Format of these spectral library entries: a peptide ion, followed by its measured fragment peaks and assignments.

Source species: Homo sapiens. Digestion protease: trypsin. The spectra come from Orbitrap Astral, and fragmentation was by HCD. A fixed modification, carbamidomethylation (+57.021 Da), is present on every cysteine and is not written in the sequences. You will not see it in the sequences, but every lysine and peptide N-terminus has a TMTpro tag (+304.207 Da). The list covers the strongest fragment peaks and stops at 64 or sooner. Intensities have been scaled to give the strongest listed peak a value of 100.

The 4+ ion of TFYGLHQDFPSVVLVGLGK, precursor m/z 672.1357
-----
115.0864 20
136.0749 44 (Y immonium)
233.1271 14
296.1583 29
377.2558 15
398.1848 17
400.1541 14
406.2590 16 (b1)
430.2490 44
451.3185 35 (y1)
462.9632 37
477.2218 14
495.3027 35
508.3413 44 (y2)
512.2833 26 (b6 2+)
565.3610 32
567.3035 17 (b7-H2O 2+)
572.2505 17
576.3069 32 (b7 2+)
633.8271 100 (b8 2+)
644.3614 19
646.7189 35
654.3217 17
662.3580 30
669.3491 22
669.8586 31
669.9063 37
678.4472 59 (y4)
680.4427 20
698.3738 17 (b3-H2O)
700.9348 24
707.3600 26 (b9 2+)
707.8541 31
712.7313 84
717.9248 27
719.9286 24
731.3384 20
749.4252 23
755.8827 69 (b10 2+)
766.1989 93
775.4431 66
776.5158 33
780.4506 16
790.3953 80 (b11-H2O 2+)
804.4399 40
827.4992 22
840.4323 74 (b12-NH3 2+)
847.5252 32
849.4359 14
850.0157 48
864.4022 18
877.4782 24
898.4553 16 (b13 2+)
916.5565 23
983.5695 31
1028.0787 45
1039.1068 26
1060.5516 19
1091.5773 66
1105.0720 15
1140.3260 64
1186.7623 18
1310.3871 38
1613.6357 29
-----
Assignment confidence: 0.99